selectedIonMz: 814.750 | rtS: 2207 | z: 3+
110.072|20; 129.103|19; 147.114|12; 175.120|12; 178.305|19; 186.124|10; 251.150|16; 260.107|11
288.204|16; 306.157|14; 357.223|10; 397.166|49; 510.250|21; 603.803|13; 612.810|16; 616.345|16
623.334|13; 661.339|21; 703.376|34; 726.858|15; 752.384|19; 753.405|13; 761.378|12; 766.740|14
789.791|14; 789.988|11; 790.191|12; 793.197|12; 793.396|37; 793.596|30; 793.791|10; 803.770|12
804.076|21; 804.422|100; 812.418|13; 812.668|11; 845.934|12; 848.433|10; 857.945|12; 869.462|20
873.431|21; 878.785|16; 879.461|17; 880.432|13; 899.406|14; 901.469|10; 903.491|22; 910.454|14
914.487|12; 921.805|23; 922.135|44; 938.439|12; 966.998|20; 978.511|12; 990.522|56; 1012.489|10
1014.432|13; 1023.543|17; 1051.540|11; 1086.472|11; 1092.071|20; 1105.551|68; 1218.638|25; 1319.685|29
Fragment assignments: 804.422 (y(7)), 1105.551 (y(10)), 990.522 (y(9)), 397.166 (b(3)), 703.376 (y(6)), 1319.685 (y(12)), 1218.638 (y(11)), 903.491 (y(8)), 510.250 (b(4)), 110.072 (imm H), 1092.071 (y(19)^2), 966.998 (y(17)^2), 752.384 (b(6)), 1023.543 (y(18)^2), 251.150 (int. HL), 612.810 (b(10)^2), 616.345 (y(5)), 288.204 (y(2)), 726.858 (b(12)^2), 910.454 (y(16)^2), 623.334 (b(5)), 603.803 (b(10)-H2O^2), 175.120 (y(1)), 938.439 (b(8)), 761.378 (b(13)-H2O^2), 845.934 (y(15)^2), 260.107 (b(2))
Matches: {"VC[+57.0215]HLLEGEK[+57.0215]TIDSVTSAQELR": 0.70}
Precursor neutral mass: 2441.228 Da

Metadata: organism=Homo sapiens. Recorded for this sample: strain: HepG2; material: cells; genotype: ectopic expression of FLAG-tagged insulin receptor; extract: anti-FLAG immunoprecipitation of insulin receptor, on-bead trypsin digest. Proteolysis: trypsin. For these measurements the instrument was Orbitrap Fusion Lumos and fragmentation was done by HCD.